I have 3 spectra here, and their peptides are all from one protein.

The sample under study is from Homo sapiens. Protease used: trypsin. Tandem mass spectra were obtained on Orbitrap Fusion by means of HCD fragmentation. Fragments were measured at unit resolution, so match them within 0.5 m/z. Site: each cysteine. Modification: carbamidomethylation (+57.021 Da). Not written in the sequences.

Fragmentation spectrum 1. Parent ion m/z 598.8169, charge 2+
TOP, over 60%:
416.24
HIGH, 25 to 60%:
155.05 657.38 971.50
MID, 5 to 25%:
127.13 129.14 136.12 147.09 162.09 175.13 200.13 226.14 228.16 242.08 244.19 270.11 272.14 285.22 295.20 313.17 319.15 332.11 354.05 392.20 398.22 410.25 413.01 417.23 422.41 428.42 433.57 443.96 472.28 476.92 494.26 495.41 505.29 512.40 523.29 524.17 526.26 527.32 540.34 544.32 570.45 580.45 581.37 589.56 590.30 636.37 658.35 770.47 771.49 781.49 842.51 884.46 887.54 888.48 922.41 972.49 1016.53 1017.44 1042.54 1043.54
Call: GPASNLLQPGDK
Probability: 0.99
What each peak is: y1 (147.09); y3 (319.15); y4 (416.24); y5 (544.32); y6 (657.38); y7 (770.47); y8 (884.46); y9 (971.50); y10 (1042.54); y11 2+ (570.45); b2 (155.05); b3 (226.14); b4 (313.17); b6 (540.34); b8 (781.49); y1-H2O (129.14); y2-H2O (244.19); y4-H2O (398.22); y5-H2O (526.26); y5-NH3 (527.32); b4-H2O (295.20); b5-NH3 (410.25); b6-NH3 (523.29); b7-NH3 (636.37); a2 (127.13); a4 (285.22); a6 (512.40); y4 13C (417.23); y6 13C (658.35); y7 13C (771.49); y9 13C (972.49); y10 13C (1043.54)

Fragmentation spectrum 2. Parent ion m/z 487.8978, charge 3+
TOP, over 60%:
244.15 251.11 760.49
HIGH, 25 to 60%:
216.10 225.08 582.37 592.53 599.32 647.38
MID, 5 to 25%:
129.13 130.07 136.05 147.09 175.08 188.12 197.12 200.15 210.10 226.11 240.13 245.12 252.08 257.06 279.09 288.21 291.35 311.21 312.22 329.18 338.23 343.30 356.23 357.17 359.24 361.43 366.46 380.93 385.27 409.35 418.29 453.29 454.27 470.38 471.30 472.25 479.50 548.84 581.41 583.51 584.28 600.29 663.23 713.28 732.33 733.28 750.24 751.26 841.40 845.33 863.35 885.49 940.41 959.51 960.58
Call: DYSHCSLQQVPK
Probability: 0.99
What each peak is: y1 (147.09); y2 (244.15); y3 (343.30); y4 (471.30); y5 (599.32); y8 (959.51); y9 2+ (548.84); y10 2+ (592.53); b2 (279.09); b5 (663.23); b6 (750.24); b7 (863.35); y1-H2O (129.13); y4-H2O (453.29); y4-NH3 (454.27); b7-H2O (845.33); a2 (251.11); a3 (338.23); Y immonium (136.05); y5 13C (600.29); b6 13C (751.26); y8 13C (960.58)

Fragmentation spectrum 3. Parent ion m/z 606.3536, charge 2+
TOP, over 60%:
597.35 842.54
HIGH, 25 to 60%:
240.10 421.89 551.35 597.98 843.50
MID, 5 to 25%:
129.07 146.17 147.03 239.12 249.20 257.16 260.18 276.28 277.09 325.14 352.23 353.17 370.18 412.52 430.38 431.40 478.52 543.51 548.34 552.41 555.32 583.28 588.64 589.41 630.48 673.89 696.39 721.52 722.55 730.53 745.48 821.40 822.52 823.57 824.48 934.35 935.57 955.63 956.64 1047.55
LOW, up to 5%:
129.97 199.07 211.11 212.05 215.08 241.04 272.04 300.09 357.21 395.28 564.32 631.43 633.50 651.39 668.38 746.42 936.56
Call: QQLPDSIGLLK
Probability: 0.99
What each peak is: y1 (147.03); y2 (260.18); y4 (430.38); y5 (543.51); y6 (630.48); y7 (745.48); y8 (842.54); y8 2+ (421.89); y9 (955.63); y9 2+ (478.52); b2 (257.16); b3 (370.18); y1-H2O (129.07); y8-H2O (824.48); b2-H2O (239.12); b2-NH3 (240.10); b3-H2O (352.23); b5-H2O (564.32); b6-H2O (651.39); b8-H2O (821.40); b8-NH3 (822.52); b9-NH3 (935.57); b10-H2O (1047.55); prec-H2O 2+ (597.35); y6 13C (631.43); y7 13C (746.42); b8-NH3 13C (823.57); y8 13C (843.50); b9-NH3 13C (936.56); y9 13C (956.64)

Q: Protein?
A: Leucine-rich repeat-containing protein 7 (LRRC7, Q96NW7).